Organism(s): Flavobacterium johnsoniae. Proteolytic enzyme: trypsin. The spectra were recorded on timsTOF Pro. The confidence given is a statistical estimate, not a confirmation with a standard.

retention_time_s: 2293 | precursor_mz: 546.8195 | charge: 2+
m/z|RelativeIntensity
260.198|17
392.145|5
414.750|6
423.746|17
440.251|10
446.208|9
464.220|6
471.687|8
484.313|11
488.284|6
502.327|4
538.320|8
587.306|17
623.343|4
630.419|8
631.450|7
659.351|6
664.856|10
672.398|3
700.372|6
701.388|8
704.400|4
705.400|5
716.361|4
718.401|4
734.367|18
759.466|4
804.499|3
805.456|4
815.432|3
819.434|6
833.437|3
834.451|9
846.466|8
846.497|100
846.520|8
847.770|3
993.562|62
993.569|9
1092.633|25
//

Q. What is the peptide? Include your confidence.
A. VFSEKLEIK
Posterior probability: 99%

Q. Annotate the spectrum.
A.
y2+: 260.198
y4+: 502.327
y5+: 630.419
y6+: 759.466
y7+: 846.497
y7++: 423.746
y8+: 993.562
b6+: 704.400
b7+: 833.437
y4-H2O+: 484.313
y7-H2O++: 414.750
y8-H2O++: 488.284
b7-H2O+: 815.432
parent+: 1092.633

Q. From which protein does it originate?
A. GspD-like type II secretion system secretin protein (Fjoh_0618, A5FMB4), residues 348 to 356.

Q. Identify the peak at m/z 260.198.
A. Ion: y2+. m/z: 260.198. Corresponds to the last 2 residues (IK), charge 1+.

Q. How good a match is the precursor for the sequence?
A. The theoretical m/z is 546.8186, which gives an error of +1.6 ppm.

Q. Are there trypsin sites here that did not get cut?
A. Yes, 1; the enzyme did not cut after K5.